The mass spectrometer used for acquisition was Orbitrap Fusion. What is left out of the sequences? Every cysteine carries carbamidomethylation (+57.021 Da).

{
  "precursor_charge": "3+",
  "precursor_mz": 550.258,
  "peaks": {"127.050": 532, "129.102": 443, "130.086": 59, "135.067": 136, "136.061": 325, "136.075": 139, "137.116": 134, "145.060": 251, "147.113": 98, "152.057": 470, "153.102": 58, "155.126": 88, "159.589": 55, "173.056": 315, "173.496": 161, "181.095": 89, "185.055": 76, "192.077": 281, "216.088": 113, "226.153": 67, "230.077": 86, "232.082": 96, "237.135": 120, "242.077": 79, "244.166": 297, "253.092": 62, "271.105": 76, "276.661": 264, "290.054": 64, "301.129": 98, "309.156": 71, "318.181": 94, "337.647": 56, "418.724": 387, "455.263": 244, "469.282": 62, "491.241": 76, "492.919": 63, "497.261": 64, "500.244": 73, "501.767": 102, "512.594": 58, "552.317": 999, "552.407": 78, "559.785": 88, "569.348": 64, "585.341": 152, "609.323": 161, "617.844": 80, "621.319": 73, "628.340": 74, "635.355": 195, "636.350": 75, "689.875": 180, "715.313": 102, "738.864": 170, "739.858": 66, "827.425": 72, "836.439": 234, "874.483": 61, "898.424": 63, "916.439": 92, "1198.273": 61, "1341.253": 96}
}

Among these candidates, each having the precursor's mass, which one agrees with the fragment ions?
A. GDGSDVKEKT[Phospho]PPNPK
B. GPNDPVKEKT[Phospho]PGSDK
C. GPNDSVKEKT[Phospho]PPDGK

It's A: GDGSDVKEKT[Phospho]PPNPK. Matched fragment ions of the b and y series: 11 for A, 1 for B and 1 for C.

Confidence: secure, 99%
Peak annotations: y1-H2O = 129.102, y1-NH3 = 130.086, a2 = 145.060, y1 = 147.113, b2 = 173.056, y2-H2O = 226.153, b3 = 230.077, y2 = 244.166, y5²⁺ = 276.661, internal PPN = 309.156, y6-H3PO4²⁺ = 318.181, y4 = 455.263, b10-H3PO4²⁺ = 500.244, y5 = 552.317, y9²⁺ = 559.785, y10²⁺ = 609.323, y11-H3PO4²⁺ = 617.844, y6-H3PO4 = 635.355, y6-H3PO4 13C = 636.350, y13-H3PO4²⁺ = 689.875, y6-H2O = 715.313, y13²⁺ = 738.864, b9-H2O = 898.424, b9 = 916.439